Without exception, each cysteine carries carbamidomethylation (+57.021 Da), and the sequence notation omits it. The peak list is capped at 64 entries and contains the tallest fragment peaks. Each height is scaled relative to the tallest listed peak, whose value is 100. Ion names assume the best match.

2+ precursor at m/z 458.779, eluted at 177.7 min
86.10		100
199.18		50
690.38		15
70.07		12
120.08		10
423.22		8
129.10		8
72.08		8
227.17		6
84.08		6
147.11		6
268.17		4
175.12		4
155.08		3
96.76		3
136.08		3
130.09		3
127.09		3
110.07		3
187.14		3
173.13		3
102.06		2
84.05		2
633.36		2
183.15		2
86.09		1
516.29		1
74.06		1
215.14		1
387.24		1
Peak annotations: y1 = 147.11, y3 = 423.22, y5 = 633.36, y6 = 690.38, b2 = 227.17, y1-H2O = 129.10, y1-NH3 = 130.09, a2 = 199.18, GP-CO internal = 127.09, GP internal = 155.08, IGP internal = 268.17, immonium P = 70.07, immonium E-H2O = 84.05, immonium K-NH3 = 84.08, immonium L/I = 86.10, immonium E = 102.06, immonium F = 120.08
Ranking:
  LIGPIFEK (99%)
Monoisotopic mass: 915.5430 Da
Intensity explained: 88%
Backbone bonds with an ion: 4 of 7
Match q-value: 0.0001
Protein match: Thioredoxin (TRIADDRAFT_64378, B3SC05)
Precursor neutral mass: 915.543 Da
Stretches of unproven order: P4-I5, F6-E7

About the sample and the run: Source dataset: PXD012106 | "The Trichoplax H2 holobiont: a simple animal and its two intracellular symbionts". Species: Trichoplax sp. H2. The sample: material: whole animals. Cleavage enzyme: trypsin. MS instrument: Q Exactive | fragmentation: HCD.